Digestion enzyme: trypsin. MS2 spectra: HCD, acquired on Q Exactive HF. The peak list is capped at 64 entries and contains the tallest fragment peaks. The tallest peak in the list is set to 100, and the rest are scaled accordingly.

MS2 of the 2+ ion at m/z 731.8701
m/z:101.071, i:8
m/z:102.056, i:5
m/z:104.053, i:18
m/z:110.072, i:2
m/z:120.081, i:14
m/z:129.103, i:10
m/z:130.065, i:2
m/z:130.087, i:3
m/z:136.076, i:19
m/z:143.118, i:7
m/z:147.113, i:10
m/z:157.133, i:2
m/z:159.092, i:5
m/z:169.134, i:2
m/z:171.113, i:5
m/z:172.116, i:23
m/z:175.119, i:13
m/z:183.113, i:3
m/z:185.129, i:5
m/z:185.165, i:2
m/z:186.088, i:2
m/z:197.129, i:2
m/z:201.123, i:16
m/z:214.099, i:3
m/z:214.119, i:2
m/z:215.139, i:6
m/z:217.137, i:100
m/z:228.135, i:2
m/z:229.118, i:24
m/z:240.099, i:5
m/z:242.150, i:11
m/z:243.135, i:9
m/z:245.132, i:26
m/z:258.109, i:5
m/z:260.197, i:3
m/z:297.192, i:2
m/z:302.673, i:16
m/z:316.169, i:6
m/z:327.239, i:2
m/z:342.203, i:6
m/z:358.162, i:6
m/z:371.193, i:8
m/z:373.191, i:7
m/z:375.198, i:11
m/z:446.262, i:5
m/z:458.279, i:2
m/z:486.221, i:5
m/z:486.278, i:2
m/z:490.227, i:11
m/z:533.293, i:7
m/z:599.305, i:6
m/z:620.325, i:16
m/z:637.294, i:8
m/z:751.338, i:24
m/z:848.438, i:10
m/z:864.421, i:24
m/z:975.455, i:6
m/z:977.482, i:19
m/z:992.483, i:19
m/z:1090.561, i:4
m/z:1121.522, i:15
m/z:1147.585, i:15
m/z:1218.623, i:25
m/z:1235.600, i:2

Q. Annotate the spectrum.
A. 175.119: y(1) +R, 375.198: y(3) +AE, 490.227: y(4) +D, 637.294: y(5) +F, 751.338: y(6) +N, 864.421: y(7) +L, 992.483: y(8) +Q, 1121.522: y(9) +E, 229.118: b(2) +ID, 342.203: b(3) +I, 599.305: b(5) +EQ, 975.455: y(8)-17, 201.123: a(2), 358.162: internal DIE, 371.193: internal IEQ, 486.221: internal DIEQ, 101.071: imm Q, 102.056: imm E, 120.081: imm F

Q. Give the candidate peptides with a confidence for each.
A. IDIEQLNFDAER
Confidence in the match: highly likely, 90%

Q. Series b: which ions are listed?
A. b2, b3 and b5.

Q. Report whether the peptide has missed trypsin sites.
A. No, none.